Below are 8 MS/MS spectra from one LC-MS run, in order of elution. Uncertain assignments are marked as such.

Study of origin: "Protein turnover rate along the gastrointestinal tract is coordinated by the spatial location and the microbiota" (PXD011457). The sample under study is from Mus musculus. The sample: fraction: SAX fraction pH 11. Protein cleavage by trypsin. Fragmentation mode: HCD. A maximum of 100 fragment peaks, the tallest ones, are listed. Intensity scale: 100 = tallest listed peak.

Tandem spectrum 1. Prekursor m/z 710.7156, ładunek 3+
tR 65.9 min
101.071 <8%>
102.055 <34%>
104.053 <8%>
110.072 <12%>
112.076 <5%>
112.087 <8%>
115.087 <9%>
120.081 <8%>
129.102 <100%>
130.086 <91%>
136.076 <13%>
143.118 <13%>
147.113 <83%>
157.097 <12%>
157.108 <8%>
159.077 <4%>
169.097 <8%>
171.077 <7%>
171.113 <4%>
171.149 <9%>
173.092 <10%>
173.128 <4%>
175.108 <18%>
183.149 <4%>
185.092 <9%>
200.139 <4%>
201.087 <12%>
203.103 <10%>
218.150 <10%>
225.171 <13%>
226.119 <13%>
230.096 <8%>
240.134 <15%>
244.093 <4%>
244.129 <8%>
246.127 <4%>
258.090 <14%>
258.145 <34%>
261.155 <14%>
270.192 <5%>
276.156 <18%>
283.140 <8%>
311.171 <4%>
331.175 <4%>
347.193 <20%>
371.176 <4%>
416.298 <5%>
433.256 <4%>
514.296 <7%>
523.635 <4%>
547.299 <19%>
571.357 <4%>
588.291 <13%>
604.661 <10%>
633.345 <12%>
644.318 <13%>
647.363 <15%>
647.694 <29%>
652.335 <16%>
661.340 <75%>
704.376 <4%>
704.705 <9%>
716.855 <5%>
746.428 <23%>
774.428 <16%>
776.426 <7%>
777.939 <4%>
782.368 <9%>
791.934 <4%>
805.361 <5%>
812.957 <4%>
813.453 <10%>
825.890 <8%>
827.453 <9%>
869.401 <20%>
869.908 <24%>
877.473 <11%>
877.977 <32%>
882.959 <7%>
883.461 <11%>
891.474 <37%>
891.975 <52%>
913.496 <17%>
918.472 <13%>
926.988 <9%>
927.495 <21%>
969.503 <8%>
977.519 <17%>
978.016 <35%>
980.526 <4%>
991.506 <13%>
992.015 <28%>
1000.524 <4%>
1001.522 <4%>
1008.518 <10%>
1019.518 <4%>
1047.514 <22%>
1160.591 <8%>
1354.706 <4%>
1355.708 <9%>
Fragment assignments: 129.102 y(1)-H2O; 130.086 y(1)-NH3; 147.113 y(1); 661.340 b(5); 891.975 b(15)^2+ 13C; 891.474 b(15)^2+; 978.016 y(17)-H2O^2+ 13C; 258.145 y(2)-H2O; 102.055 imm. E; 992.015 b(17)^2+ 13C; 746.428 a(6); 927.495 b(16)^2+ 13C; 347.193 y(3); 547.299 b(4); 276.156 y(2); 977.519 y(17)-H2O^2+; 774.428 b(6); 136.076 imm. Y; 644.318 b(5)-NH3; 991.506 b(17)^2+; 918.472 b(16)-NH3^2+; 633.345 a(5); 883.461 b(15)-NH3^2+ 13C; 1355.708 y(12) 13C; 704.705 prec-NH3^3+ 13C; 926.988 b(16)^2+; 101.071 imm. Q; 112.087 imm. R-NH3; 283.140 internal PAN; 882.959 b(15)-NH3^2+; 270.192 b(2); 1354.706 y(12); 433.256 b(3); 704.376 prec-NH3^3+; 331.175 b(5)^2+
Best match: RIYNNIPANLRQQAEAEK as its M+2 isotope
Match probability: 0.90
Not ruled out: none close
Elemental formula: C91H150N30O29
Monoisotopic mass: 2127.1185 Da
Organism: Mus musculus
Order taken from the database: R1-I2, P7-E15

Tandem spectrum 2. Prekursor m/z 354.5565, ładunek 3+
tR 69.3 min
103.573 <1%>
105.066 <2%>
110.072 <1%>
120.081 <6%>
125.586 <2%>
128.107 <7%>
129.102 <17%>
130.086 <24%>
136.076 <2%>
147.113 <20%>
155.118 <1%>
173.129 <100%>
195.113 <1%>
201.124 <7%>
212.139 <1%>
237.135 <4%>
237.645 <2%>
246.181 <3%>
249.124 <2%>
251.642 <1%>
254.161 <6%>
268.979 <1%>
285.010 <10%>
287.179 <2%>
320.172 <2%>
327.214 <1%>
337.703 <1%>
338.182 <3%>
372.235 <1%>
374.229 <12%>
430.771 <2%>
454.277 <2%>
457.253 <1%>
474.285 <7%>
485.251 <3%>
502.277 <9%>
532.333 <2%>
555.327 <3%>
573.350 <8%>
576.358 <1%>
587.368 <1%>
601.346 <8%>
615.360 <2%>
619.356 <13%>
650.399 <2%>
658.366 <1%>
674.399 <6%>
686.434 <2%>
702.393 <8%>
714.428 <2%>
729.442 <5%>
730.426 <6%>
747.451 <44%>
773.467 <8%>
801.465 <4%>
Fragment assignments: 173.129 a(2); 747.451 y(6); 130.086 y(1)-NH3; 147.113 y(1); 129.102 y(1)-H2O; 374.229 y(6)^2+; 502.277 internal PRTF; 601.346 internal PRTFV; 201.124 b(2); 474.285 y(8)^2+; 730.426 y(6)-NH3; 254.161 internal PR; 120.081 imm. F; 729.442 y(6)-H2O; 246.181 y(2); 454.277 internal SIPR; 650.399 y(5); 430.771 y(7)^2+; 249.124 internal TF
Best match: ISIPRTFVK as its M+1 isotope
Match probability: 0.99
Not ruled out: none close
Elemental formula: C50H85N13O12
Monoisotopic mass: 1059.6441 Da
Organism: Mus musculus
Order taken from the database: R5-F7

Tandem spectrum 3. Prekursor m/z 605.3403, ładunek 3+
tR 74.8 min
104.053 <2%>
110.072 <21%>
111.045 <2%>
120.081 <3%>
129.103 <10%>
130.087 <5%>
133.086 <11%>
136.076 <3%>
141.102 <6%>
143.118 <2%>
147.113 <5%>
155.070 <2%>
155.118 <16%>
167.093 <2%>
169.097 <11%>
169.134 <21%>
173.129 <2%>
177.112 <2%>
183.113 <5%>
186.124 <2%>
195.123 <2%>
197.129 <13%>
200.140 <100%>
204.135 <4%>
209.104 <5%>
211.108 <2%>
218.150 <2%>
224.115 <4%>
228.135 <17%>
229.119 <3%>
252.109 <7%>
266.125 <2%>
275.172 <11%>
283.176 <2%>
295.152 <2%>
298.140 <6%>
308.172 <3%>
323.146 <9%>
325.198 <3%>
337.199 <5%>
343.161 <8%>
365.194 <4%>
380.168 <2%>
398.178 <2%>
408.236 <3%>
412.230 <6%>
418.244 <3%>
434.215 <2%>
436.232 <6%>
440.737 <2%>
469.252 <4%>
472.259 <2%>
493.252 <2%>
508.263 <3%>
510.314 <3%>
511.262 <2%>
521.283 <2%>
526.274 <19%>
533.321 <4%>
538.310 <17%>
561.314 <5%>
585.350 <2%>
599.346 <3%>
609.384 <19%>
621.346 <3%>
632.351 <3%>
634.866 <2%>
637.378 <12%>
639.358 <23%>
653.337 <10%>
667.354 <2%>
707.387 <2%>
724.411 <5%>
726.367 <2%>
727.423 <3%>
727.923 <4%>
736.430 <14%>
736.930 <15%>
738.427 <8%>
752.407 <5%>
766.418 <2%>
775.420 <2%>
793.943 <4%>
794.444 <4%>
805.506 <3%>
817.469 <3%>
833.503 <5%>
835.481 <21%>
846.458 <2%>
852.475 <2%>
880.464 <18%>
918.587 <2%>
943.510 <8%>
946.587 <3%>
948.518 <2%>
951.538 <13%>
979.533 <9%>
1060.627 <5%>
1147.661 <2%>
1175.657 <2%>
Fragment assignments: 200.140 a(2); 639.358 y(7); 835.481 y(9); 169.134 internal VP-CO; 110.072 imm. H; 526.274 y(6); 880.464 b(8); 538.310 internal PARVN; 228.135 b(2); 736.930 y(15)^2+ 13C; 736.430 y(15)^2+; 951.538 a(9); 197.129 internal VP; 637.378 internal PARVNV; 275.172 y(3); 169.097 internal PA; 129.103 y(1)-H2O; 979.533 b(9); 323.146 internal GGHA; 738.427 y(8); 343.161 b(3); 252.109 internal GGH; 412.230 y(4); 141.102 internal PA-CO; 147.113 y(1); 209.104 internal HA; 130.087 y(1)-NH3; 561.314 internal PVIGGH; 469.252 y(5); 794.444 y(16)^2+ 13C; 204.135 y(2); 365.194 internal IGGH; 727.923 y(15)-NH3^2+; 793.943 y(16)^2+; 325.198 internal PAR; 418.244 y(9)^2+; 229.119 internal LD; 266.125 internal GHA; 1147.661 y(12); 766.418 b(7); 667.354 b(6); 186.124 y(2)-H2O; 852.475 a(8); 1175.657 b(11); 440.737 b(8)^2+
Best match: [+57.0215]-GLDPARVNVPVIGGHAGK
Match probability: 0.70
Not ruled out: none of these (0.30)

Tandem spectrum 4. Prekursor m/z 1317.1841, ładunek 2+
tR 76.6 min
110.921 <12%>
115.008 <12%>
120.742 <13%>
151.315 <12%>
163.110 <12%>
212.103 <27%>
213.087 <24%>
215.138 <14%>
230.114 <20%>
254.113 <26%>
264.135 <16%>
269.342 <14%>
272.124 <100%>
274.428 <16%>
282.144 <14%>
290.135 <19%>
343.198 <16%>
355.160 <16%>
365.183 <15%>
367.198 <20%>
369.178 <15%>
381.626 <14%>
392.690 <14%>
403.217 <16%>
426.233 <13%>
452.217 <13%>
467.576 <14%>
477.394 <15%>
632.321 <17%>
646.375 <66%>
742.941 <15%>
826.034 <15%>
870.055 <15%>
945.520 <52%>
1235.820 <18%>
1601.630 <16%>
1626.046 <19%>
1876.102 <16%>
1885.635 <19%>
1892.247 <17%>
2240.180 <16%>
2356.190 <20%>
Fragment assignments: 272.124 b(3)-H2O; 646.375 y(6); 945.520 y(9); 290.135 b(3); 632.321 b(6); 403.217 b(4); 343.198 internal TIQ; 264.135 internal PSP-H2O; 369.178 internal PSPS; 282.144 internal PSP
Best match: STTIQTPSPSPTTTVTSPTTPTTTVK as its M+1 isotope
Match probability: 0.60
Not ruled out: none of these (0.40)

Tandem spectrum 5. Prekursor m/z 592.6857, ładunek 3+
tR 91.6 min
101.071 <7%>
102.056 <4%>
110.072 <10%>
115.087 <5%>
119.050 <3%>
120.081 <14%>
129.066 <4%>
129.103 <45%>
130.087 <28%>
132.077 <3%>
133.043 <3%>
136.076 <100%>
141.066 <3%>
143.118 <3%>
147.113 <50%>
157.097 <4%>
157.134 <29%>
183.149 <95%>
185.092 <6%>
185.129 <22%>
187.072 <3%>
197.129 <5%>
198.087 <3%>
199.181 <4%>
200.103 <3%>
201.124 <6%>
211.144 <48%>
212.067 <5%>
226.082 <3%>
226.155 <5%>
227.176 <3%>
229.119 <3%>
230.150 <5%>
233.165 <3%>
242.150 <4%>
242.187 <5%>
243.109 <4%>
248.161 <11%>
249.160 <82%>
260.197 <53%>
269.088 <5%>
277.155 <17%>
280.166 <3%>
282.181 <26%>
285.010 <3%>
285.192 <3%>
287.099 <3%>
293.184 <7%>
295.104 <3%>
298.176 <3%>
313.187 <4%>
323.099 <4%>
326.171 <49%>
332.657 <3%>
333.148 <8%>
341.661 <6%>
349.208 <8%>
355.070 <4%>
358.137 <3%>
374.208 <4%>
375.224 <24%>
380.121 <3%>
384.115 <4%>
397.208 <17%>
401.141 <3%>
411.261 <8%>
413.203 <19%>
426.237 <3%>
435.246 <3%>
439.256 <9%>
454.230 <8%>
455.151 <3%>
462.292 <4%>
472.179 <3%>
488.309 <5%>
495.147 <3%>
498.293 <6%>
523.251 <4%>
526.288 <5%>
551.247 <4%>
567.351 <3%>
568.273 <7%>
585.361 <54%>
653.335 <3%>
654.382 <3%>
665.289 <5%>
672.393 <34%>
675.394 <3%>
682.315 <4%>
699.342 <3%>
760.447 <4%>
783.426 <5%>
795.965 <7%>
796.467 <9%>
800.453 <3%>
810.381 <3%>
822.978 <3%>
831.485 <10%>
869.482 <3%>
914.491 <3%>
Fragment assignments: 147.113 y(1); 129.103 y(1)-H2O; 157.134 a(2); 130.087 y(1)-NH3; 185.129 b(2); 120.081 imm. F; 248.161 y(2); 831.485 y(15)^2+; 796.467 y(14)^2+ 13C; 349.208 y(3); 795.965 y(14)^2+; 230.150 y(2)-H2O; 760.447 y(13)^2+; 462.292 y(4); 313.187 b(4); 102.056 imm. E; 285.192 a(4); 822.978 y(15)-NH3^2+; 675.394 y(11)^2+
Best match: IAAGLVKREDIFLTTK as its M+1 isotope
Match probability: 0.99
Not ruled out: none close
Elemental formula: C81H139N21O23
Monoisotopic mass: 1774.0353 Da
Organism: Mus musculus
Order taken from the database: V6-F12

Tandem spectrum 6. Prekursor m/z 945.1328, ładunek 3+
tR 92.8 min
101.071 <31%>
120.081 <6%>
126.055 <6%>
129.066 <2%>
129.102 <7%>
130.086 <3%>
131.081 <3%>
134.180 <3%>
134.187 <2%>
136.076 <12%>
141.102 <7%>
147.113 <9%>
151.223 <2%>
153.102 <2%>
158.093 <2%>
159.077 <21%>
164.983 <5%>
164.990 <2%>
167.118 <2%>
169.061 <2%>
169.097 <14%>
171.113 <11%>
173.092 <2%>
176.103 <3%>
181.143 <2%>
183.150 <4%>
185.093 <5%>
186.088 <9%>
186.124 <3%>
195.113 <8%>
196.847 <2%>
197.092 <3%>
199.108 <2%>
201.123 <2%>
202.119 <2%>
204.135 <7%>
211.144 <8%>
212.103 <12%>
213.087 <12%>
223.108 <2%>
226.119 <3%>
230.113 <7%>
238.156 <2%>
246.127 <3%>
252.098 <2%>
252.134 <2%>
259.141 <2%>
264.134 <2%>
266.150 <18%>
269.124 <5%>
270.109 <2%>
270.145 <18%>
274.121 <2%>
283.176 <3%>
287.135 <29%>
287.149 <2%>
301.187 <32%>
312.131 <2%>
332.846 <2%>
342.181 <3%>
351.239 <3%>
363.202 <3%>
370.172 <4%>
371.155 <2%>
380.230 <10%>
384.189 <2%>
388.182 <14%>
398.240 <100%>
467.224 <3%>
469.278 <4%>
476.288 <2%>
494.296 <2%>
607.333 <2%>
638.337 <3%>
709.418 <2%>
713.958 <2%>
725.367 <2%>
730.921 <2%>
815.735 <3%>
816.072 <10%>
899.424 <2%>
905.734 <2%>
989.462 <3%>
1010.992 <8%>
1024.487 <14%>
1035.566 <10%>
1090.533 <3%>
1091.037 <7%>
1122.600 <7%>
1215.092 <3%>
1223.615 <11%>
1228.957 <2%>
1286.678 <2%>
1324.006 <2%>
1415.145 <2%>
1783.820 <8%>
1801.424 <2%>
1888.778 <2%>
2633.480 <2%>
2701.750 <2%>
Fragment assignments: 398.240 y(4); 301.187 y(3); 101.071 imm. Q; 287.135 b(3); 159.077 b(2); 266.150 internal PPA; 388.182 b(4); 169.097 internal PA; 212.103 internal QT-H2O; 136.076 imm. Y; 171.113 internal TP-CO; 380.230 y(4)-H2O; 1035.566 y(10); 147.113 y(1); 186.088 internal GQ; 195.113 internal PP; 211.144 internal PI; 129.102 y(1)-H2O; 204.135 y(2); 230.113 internal QT; 1091.037 y(19)^2+ 13C; 1122.600 y(11); 141.102 internal PA-CO; 120.081 imm. F; 269.124 b(3)-H2O; 185.093 internal SP; 469.278 y(5); 370.172 b(4)-H2O; 183.150 internal PI-CO; 130.086 y(1)-NH3; 1090.533 y(19)^2+; 363.202 internal PPAP; 131.081 a(2); 283.176 y(3)-H2O; 467.224 b(5)-H2O; 226.119 internal PQ; 186.124 y(2)-H2O; 638.337 internal PQRNAA; 270.109 b(3)-NH3; 371.155 b(4)-NH3; 259.141 a(3); 476.288 internal PPAPI; 384.189 internal GQTP; 167.118 internal PP-CO; 202.119 internal QT-CO; 252.134 internal PPG; 158.093 internal GQ-CO; 199.108 internal TP
Best match: TGQTPPAPIMYENFYSPQRNAAPPGK as its M+1 isotope
Match probability: 0.90
Not ruled out: none close
Elemental formula: C127H190N34O38S
Monoisotopic mass: 2831.3701 Da
Organism: Mus musculus
Order taken from the database: T1-G2, P5-A7, P8-Y15, P17-A21

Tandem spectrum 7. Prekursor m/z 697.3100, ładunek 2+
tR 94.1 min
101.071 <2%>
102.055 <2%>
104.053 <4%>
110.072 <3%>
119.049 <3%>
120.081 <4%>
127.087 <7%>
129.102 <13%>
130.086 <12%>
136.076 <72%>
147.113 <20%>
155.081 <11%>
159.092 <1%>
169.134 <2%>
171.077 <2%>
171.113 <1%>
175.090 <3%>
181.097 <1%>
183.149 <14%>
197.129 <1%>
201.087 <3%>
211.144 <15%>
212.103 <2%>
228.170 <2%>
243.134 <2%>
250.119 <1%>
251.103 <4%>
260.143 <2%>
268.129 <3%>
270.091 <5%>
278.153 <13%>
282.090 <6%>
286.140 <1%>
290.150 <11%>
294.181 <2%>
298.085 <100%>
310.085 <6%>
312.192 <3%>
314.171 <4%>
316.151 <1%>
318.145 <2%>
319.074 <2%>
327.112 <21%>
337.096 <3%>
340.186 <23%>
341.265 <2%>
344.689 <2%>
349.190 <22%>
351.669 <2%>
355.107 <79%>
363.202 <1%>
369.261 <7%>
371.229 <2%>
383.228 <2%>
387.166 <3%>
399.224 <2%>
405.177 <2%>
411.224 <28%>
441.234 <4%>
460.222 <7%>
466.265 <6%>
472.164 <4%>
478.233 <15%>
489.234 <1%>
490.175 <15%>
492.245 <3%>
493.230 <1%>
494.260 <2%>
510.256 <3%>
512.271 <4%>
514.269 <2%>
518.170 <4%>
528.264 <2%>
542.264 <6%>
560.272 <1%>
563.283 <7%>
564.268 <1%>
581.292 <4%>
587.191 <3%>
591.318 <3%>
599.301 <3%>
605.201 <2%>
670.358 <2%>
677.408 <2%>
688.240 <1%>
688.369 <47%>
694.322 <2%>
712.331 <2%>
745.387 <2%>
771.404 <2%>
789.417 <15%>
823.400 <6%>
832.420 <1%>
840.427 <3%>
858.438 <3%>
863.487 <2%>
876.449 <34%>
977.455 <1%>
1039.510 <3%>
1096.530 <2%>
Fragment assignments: 298.085 b(3); 355.107 b(4); 136.076 imm. Y; 688.369 y(6); 876.449 y(8); 411.224 internal PLEA; 340.186 internal PLE; 349.190 y(3); 327.112 a(4); 147.113 y(1); 211.144 internal PL; 478.233 y(4); 490.175 a(5); 789.417 y(7); 183.149 internal PL-CO; 278.153 y(2); 129.102 y(1)-H2O; 130.086 y(1)-NH3; 155.081 internal GP; 460.222 y(4)-H2O; 127.087 internal GP-CO; 542.264 internal PLEAM; 270.091 a(3); 104.053 imm. M; 441.234 internal TPLE; 251.103 internal YS; 518.170 b(5); 314.171 internal LEA; 591.318 y(5); 268.129 internal STP-H2O; 312.192 internal TPL; 201.087 internal EA; 1039.510 y(9); 587.191 b(6)-H2O; 858.438 y(8)-H2O; 337.096 b(4)-H2O; 212.103 internal GPG; 1096.530 y(10); 260.143 y(2)-H2O; 399.224 internal STPL; 294.181 internal TPL-H2O; 405.177 internal PGYS; 605.201 b(6); 318.145 internal PGY; 670.358 y(6)-H2O; 243.134 internal LE; 771.404 y(7)-H2O; 102.055 imm. E; 344.689 y(6)^2+; 286.140 internal STP; 688.240 b(7)-H2O
Best match: C[+39.9949]GPGYSTPLEAMK
Match probability: 0.70
Not ruled out: none of these (0.30)

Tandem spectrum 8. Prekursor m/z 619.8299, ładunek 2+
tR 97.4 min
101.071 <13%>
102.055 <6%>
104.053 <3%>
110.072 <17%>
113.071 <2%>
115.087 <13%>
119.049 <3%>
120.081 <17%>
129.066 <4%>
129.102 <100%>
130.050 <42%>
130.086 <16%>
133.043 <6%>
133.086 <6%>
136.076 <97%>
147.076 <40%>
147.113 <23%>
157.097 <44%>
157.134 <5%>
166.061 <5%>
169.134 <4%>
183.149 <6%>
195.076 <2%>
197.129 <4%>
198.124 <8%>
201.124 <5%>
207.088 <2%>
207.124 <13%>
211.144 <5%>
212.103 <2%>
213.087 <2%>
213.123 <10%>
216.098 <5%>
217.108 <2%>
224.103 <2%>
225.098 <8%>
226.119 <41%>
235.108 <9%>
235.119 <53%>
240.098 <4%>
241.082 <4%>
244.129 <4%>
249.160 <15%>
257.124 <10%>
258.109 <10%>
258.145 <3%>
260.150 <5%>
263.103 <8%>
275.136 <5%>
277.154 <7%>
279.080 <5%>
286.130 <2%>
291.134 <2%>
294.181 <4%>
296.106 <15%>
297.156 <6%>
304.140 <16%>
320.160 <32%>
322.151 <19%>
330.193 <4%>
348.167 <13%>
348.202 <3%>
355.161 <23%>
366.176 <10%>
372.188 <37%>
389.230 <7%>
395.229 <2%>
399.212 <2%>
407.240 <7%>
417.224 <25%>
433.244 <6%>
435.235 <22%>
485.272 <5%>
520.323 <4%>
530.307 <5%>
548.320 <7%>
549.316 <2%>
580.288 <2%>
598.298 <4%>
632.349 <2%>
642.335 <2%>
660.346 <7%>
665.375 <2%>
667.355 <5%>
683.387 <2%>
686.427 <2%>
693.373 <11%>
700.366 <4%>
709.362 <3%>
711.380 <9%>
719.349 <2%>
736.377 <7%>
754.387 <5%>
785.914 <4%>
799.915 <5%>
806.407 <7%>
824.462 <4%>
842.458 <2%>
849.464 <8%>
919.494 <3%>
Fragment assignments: 129.102 a(1); 136.076 imm. Y; 235.119 internal PH; 157.097 b(1); 130.050 y(1)-NH3; 226.119 internal PQ; 147.076 y(1); 372.188 y(3); 320.160 b(2); 355.161 y(3)-NH3; 435.235 internal LPHS; 322.151 internal PHS; 110.072 imm. H; 304.140 internal PHS-H2O; 249.160 internal YL-CO; 101.071 imm. Q; 207.124 internal PH-CO; 257.124 y(2)-H2O; 258.109 y(2)-NH3; 198.124 internal PQ-CO; 225.098 internal HS; 849.464 b(7)-H2O; 736.377 b(6)-H2O; 277.154 internal YL; 660.346 internal PHSLPQ; 806.407 y(7); 183.149 internal LP-CO; 433.244 b(3); 275.136 y(2); 667.355 b(5); 485.272 y(4); 754.387 b(6); 211.144 internal LP; 201.124 internal SL; 129.066 y(1)-H2O; 709.362 y(6); 919.494 y(8); 348.202 internal LPH; 207.088 internal HS-H2O
Best match: [+43.0058]-IYLPHSLPQQ
Match probability: 0.90
Not ruled out: none close
Elemental formula: C57H87N15O16
Monoisotopic mass: 1237.6455 Da
Precursor error: -0.2 ppm
Order taken from the database: none